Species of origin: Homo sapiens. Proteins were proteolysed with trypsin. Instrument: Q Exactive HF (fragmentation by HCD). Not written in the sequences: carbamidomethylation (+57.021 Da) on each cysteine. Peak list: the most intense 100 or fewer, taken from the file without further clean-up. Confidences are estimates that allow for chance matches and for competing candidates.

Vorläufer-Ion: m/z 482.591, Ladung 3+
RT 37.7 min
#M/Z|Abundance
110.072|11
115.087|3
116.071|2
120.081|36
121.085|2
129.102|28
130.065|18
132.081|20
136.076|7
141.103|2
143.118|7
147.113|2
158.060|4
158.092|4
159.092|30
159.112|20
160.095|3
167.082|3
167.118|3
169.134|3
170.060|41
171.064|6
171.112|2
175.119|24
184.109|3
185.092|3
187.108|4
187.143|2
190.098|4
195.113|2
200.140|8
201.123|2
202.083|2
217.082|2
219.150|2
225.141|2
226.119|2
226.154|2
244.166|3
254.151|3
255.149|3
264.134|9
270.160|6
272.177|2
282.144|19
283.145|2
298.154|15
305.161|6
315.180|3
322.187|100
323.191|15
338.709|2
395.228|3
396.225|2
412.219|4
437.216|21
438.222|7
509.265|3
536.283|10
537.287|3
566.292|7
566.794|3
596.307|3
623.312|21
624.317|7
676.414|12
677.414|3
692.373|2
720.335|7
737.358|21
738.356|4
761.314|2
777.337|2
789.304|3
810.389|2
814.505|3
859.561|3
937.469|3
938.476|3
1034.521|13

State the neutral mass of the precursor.
(m/z − 1.00728) × 3 = 1444.751 Da.

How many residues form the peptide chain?
Peptide length = 12 residues.

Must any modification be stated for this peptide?
Modifications to report: none.

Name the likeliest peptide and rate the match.
WKPPSLNSVDFR
Chance of being right: 0.99

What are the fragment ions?
120.081 (imm(F)), 121.085 (imm(F) iso1), 158.092 (b2^2), 159.092 (imm(W)), 159.112 (int SV-28), 160.095 (imm(W) iso1), 167.082 (int PS-18), 167.118 (int PP-28), 175.119 (y1), 185.092 (int PS), 187.108 (int SV), 195.113 (int PP), 201.123 (int SL), 202.083 (int NS), 226.154 (int KP), 255.149 (b4^2), 264.134 (int PPS-18), 282.144 (int PPS), 283.145 (int PPS iso1), 298.154 (b2-17), 305.161 (y2-17), 315.180 (b2), 322.187 (y2), 323.191 (y2 iso1), 395.228 (int PPSL), 412.219 (b7^2), 437.216 (y3), 438.222 (y3 iso1), 536.283 (y4), 537.287 (y4 iso1), 566.292 (y10^2), 566.794 (y10^2 iso1), 596.307 (b5), 623.312 (y5), 624.317 (y5 iso1), 692.373 (b6-17), 720.335 (y6-17), 737.358 (y6), 738.356 (y6 iso1), 937.469 (y8), 938.476 (y8 iso1), 1034.521 (y9)